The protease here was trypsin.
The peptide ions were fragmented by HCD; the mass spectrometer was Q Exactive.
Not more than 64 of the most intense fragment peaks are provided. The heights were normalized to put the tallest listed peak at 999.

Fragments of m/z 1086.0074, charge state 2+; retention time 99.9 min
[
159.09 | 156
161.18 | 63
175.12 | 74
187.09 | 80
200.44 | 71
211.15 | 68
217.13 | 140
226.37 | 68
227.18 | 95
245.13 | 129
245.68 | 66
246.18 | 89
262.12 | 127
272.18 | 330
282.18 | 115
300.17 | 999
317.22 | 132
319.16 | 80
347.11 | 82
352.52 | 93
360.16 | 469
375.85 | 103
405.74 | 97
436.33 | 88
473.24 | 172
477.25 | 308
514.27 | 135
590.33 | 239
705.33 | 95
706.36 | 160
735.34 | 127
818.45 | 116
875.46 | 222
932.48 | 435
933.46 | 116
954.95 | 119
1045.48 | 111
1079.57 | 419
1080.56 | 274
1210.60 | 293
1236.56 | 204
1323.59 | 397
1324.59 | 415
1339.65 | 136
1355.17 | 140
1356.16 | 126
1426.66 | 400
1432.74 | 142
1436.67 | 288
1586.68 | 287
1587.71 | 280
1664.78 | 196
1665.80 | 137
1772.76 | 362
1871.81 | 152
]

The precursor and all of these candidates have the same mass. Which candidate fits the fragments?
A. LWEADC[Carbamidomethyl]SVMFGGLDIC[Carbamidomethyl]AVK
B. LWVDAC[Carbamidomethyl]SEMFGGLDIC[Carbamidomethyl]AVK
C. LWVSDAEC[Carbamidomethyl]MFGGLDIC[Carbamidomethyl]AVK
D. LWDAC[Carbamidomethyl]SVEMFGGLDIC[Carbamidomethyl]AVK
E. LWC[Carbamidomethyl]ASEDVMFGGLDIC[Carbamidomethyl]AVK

(B)

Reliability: 0.99
Annotated peaks: 246.18 is y2 | 317.22 is y3 | 477.25 is y4 | 590.33 is y5 | 818.45 is y7 | 875.46 is y8 | 932.48 is y9 | 1079.57 is y10 | 1210.60 is y11 | 1339.65 is y12 | 1426.66 is y13 | 1586.68 is y14 | 1772.76 is y16 | 1871.81 is y17 | 300.17 is b2 | 514.27 is b4 | 705.33 is y13-17(2+) | 272.18 is a2 | 262.12 is internal FGG | 159.09 is imm. W